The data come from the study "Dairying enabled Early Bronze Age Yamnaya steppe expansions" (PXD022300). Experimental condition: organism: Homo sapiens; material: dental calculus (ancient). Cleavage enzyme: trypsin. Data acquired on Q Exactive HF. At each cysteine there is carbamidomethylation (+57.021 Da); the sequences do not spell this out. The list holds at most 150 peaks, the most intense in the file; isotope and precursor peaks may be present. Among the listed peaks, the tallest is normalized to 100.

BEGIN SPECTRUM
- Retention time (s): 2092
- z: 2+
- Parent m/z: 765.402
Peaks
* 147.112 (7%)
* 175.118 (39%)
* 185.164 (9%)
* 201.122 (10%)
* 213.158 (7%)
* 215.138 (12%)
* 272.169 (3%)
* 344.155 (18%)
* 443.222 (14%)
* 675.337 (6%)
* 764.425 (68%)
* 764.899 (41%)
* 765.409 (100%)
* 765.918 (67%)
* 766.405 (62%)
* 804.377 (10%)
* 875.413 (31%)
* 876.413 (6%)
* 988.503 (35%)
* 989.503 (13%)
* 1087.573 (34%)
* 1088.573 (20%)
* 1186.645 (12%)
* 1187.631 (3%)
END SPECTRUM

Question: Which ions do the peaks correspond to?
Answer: y(1) 175.118; y(6) 675.337; y(7) 804.377; y(8) 875.413; y(9) 988.503; y(10) 1087.573; y(11) 1186.645; b(3) 344.155; b(4) 443.222; internal VL-28 185.164; internal VL 213.158; y(8) M+1 876.413; y(9) M+1 989.503; y(10) M+1 1088.573

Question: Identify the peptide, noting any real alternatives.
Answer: NTQVVLAEESNIGR (prob. 99%)

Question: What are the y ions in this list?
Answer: y1, y6, y7, y8, y9, y10 and y11.

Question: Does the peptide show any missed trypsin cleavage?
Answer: Zero.